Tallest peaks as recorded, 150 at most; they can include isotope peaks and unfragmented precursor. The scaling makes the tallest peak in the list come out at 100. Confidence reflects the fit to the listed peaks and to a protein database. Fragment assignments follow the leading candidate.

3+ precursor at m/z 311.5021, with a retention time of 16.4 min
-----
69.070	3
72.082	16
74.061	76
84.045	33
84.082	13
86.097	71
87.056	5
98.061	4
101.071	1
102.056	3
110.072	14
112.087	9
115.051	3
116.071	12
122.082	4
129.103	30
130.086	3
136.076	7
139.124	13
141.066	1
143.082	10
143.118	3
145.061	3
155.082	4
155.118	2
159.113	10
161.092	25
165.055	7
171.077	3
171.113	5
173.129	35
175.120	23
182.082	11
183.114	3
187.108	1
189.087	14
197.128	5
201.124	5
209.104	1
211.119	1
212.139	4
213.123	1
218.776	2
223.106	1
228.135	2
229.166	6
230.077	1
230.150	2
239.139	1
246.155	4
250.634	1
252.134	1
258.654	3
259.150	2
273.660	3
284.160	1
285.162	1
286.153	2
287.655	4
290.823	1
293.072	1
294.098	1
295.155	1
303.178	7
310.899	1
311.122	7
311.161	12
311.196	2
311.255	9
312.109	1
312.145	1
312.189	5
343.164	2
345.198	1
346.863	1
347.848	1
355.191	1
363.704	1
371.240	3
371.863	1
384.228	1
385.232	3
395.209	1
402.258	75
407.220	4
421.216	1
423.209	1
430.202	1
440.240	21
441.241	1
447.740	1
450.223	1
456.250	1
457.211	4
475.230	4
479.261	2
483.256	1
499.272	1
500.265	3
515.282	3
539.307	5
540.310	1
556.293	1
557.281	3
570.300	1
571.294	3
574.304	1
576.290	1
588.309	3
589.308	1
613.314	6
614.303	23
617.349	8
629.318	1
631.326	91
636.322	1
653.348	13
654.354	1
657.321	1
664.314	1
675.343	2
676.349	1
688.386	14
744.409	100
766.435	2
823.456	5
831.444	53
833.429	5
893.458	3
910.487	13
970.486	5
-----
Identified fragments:
* 74.06 = a1
* 86.10 = imm. L/I
* 87.06 = internal GG-CO
* 112.09 = imm. R-NH3
* 115.05 = internal GG
* 143.12 = internal IG-CO
* 161.09 = a2
* 171.08 = b2-H2O
* 171.11 = internal IG
* 173.13 = internal SI-CO
* 175.12 = y1
* 183.11 = internal SI-H2O
* 189.09 = b2
* 201.12 = internal SI
* 228.14 = internal IGG
* 230.08 = internal GGD
* 250.63 = y4-NH3 2+
* 259.15 = y4 2+
* 284.16 = b3-H2O
* 285.16 = b3-H2O isotope
* 287.66 = y5 2+
* 343.16 = internal IGGD
* 363.70 = y7-H2O 2+
* 385.23 = y3-NH3
* 402.26 = y3
* 407.22 = y8-H2O 2+
* 499.27 = y4-H2O
* 500.27 = y4-NH3
* 556.29 = y5-H2O
* 557.28 = y5-NH3
* 574.30 = y5
* 613.31 = y6-H2O
* 614.30 = y6-NH3
* 631.33 = y6
* 744.41 = y7
* 831.44 = y8
Assignment: TSIGGDARR (0.99)
Mods: none
Chemical formula: C36H65N15O14
Calculated monoisotopic mass: 931.4835 Da
Matched intensity: 61%
Taxon: Homo sapiens
Observed mass: 931.484 Da
Residues whose order the peaks leave open: A7-R8
Probably mixed in: TTKSGLNVHQR/4 at m/z 310.92, with y2 303.18, y3 440.24, y4 539.31, y5 653.35, y6 766.44, y7 823.46, y8 910.49

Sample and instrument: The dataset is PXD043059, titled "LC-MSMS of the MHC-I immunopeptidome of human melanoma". Species: Homo sapiens. The sample: extract: MHC class I immunoprecipitated peptides. Protease treatment was omitted before the peptides were measured. Tandem mass spectra were obtained on orbitrap.